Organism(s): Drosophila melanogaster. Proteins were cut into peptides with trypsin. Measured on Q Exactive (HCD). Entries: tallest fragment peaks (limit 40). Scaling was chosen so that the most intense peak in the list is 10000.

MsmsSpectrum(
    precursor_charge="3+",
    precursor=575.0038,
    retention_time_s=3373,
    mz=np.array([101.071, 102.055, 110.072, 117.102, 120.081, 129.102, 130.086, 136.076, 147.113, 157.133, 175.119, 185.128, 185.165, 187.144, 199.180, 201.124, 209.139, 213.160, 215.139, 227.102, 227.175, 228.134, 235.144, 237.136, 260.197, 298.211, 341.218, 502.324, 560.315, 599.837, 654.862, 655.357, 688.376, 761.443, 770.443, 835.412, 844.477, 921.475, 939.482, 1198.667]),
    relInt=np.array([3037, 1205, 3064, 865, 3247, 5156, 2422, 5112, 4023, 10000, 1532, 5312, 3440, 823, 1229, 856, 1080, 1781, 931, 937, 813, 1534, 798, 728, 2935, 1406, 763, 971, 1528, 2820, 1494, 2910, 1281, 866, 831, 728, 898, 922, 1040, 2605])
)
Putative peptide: ALLVQPEKNEVLEIK
Confidence: 99%
Runners-up: nothing close
Modified residues: none
Chemical formula: C78H135N19O24
Precursor error: -1.8 ppm
Share of listed intensity explained: 69%
Cleavages seen: 7 of 14
Protein match: FI23980p1 (Gpkow, Q9VES0)
Location: 210-224
Species: Drosophila melanogaster
Fragment annotation: 101.071 immonium Q; 102.055 immonium E; 129.102 y1-H2O; 130.086 y1-NH3; 147.113 y1; 157.133 a2; 185.128 b2; 185.165 internal LV-CO; 199.180 internal LL-CO; 213.160 internal LV; 227.102 internal PE; 227.175 internal LL; 228.134 internal VQ; 260.197 y2; 298.211 b3; 341.218 internal LVQ; 502.324 y4; 599.837 y10++; 654.862 y11-H2O++; 655.357 y11-NH3++; 844.477 y7; 1198.667 y10